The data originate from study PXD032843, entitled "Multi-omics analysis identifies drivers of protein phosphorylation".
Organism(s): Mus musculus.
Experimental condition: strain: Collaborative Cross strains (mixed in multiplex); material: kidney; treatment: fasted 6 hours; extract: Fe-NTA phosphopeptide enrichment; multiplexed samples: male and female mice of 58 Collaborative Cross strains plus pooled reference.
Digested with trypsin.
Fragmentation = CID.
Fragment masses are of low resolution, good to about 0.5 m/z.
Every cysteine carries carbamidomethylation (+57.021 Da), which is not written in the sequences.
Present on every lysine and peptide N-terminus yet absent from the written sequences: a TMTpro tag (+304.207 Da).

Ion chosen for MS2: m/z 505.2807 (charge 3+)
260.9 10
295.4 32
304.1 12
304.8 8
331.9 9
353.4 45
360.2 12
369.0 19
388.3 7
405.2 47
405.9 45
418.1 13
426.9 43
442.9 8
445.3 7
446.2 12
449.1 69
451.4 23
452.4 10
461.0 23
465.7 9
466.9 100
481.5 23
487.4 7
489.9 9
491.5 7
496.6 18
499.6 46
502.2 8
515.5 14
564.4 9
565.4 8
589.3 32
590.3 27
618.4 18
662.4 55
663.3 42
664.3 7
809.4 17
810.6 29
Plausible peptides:
1. PLFFSS(ph)K	medium, 65%
Precursor neutral mass: 1512.820 Da
Assignments: 260.9 y2-H3PO4++, 353.4 y3++, 405.2 b4++, 426.9 y4++, 449.1 b5++, 451.4 y1, 487.4 a2, 491.5 y5-H2O++, 499.6 p-H2O+++, 515.5 b2, 618.4 y2, 662.4 b3, 809.4 b4